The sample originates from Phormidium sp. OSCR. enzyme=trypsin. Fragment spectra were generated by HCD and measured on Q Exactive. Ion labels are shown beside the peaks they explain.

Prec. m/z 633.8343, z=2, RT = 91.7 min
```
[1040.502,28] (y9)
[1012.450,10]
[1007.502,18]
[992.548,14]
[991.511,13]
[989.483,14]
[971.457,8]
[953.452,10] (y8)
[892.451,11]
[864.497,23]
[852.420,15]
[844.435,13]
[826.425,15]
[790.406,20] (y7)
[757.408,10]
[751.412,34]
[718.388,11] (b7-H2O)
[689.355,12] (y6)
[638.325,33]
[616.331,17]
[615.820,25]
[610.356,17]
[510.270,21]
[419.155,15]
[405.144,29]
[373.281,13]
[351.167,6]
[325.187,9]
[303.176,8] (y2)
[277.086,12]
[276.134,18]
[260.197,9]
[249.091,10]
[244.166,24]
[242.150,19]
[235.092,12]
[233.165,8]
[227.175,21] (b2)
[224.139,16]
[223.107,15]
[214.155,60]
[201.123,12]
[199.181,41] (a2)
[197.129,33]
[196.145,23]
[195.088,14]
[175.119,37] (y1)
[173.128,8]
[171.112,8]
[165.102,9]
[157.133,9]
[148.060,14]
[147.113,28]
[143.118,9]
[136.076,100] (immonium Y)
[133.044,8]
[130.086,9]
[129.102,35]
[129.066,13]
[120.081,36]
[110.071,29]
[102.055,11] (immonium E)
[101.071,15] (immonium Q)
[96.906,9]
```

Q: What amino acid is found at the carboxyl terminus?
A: Arginine, written R.

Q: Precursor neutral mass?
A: The expression (m/z − 1.00728) × 2 evaluates to 1265.654 Da.

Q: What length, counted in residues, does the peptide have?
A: 11 amino acid residues.

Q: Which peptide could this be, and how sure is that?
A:
1) LLSYTGTVEQR (confidence 0.90)

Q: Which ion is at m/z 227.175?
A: At m/z 227.175 the ion is b2, which denotes the first 2 residues (LL), charge 1+.